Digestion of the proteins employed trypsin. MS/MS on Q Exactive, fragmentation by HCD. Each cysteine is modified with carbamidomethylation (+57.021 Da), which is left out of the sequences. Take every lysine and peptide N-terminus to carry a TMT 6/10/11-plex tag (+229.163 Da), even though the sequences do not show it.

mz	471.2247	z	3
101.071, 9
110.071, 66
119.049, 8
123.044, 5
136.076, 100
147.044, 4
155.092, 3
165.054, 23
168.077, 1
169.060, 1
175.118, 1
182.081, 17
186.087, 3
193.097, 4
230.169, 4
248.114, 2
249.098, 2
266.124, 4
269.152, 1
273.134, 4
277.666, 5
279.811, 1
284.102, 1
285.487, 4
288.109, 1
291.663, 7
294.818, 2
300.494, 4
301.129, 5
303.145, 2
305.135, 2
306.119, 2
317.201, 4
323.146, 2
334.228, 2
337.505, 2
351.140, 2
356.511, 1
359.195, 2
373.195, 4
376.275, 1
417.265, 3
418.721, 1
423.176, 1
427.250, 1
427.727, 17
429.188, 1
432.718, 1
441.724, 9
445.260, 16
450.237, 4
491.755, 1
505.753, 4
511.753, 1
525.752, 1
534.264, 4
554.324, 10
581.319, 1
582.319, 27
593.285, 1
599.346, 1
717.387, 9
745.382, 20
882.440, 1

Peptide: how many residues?
9 amino acid residues.

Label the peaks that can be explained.
mz,ion
182.081,y1 +Y
317.201,b1 +S
445.260,b2 +Q
582.319,b3 +H
291.663,b3(2+)
745.382,b4 +Y
373.195,b4(2+)
882.440,b5 +H
441.724,b5(2+)
505.753,b6(2+) +Q
534.264,b7(2+) +G
427.250,b2-18
432.718,b5-18(2+)
525.752,b7-17(2+)
417.265,a2
554.324,a3
717.387,a4
186.087,int(QG)
266.124,int(QH)
273.134,int(HY-28)
301.129,int(HY)
323.146,int(HQG)
429.188,int(QHY)
101.071,imm. Q
110.071,imm. H
136.076,imm. Y
230.169,cleaved tag

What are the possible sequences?
- SQHYHQGYY (confidence 99%)

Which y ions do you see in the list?
y1.

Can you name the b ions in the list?
b1, b2, b3, b4, b5, b6 and b7.

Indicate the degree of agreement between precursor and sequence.
We calculate m/z 471.2246, so the error is +0.2 ppm.